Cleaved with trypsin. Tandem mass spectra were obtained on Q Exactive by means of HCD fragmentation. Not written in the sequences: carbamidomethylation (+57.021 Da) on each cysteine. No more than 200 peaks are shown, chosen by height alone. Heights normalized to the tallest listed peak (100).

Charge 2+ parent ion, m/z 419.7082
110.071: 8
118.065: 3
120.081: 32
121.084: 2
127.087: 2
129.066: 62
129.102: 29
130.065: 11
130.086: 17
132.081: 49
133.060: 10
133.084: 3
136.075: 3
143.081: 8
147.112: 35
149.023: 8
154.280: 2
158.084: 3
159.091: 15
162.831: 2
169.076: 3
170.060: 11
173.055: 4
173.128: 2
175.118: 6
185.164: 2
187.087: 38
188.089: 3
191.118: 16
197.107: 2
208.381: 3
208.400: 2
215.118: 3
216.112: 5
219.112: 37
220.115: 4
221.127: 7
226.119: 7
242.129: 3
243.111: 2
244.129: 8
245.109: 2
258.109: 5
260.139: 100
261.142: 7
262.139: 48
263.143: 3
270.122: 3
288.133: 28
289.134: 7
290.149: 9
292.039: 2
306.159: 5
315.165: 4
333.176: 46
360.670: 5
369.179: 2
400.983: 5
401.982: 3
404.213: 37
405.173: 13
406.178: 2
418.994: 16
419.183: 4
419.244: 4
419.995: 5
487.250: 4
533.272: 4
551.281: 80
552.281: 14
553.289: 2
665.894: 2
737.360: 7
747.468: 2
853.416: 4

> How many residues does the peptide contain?
Peptide length = 7 residues.

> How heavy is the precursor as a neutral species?
By the relation M = (m/z − 1.00728) × 2, M is 837.402 Da.

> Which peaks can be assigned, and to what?
| m/z | ion |
|---|---|
| 147.11 | y1 |
| 262.14 | y2 |
| 333.18 | y3 |
| 404.21 | y4 |
| 551.28 | y5 |
| 737.36 | y6 |
| 369.18 | y6^2 |
| 288.13 | b2 |
| 129.10 | y1-H2O |
| 130.09 | y1-NH3 |
| 244.13 | y2-H2O |
| 245.11 | y2-NH3 |
| 315.17 | y3-H2O |
| 533.27 | y5-H2O |
| 360.67 | y6-NH3^2 |
| 270.12 | b2-H2O |
| 260.14 | a2 |
| 143.08 | AA internal |
| 191.12 | FA-CO internal |
| 219.11 | FA internal |
| 258.11 | AAD internal |
| 290.15 | FAA internal |
| 405.17 | FAAD internal |
| 120.08 | F immonium |
| 159.09 | W immonium |
| 121.08 | F immonium iso1 |
| 220.12 | FA internal iso1 |
| 261.14 | a2 iso1 |
| 263.14 | y2 iso1 |
| 289.13 | b2 iso1 |
| 406.18 | FAAD internal iso1 |
| 552.28 | y5 iso1 |
| 553.29 | y5 iso2 |

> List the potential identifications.
TWFAADK
Certainty: almost certain, 99%
Also possible: none

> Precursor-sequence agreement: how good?
The m/z calculates to 419.7083, so the error is -0.3 ppm.

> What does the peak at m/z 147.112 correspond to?
The ion y1 gives the peak at m/z 147.112; it corresponds to the last residue (K), charge 1+.

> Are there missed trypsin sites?
No.

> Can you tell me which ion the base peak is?
That's a2 at m/z 260.139, in other words the first 2 residues (TW), charge 1+, minus CO.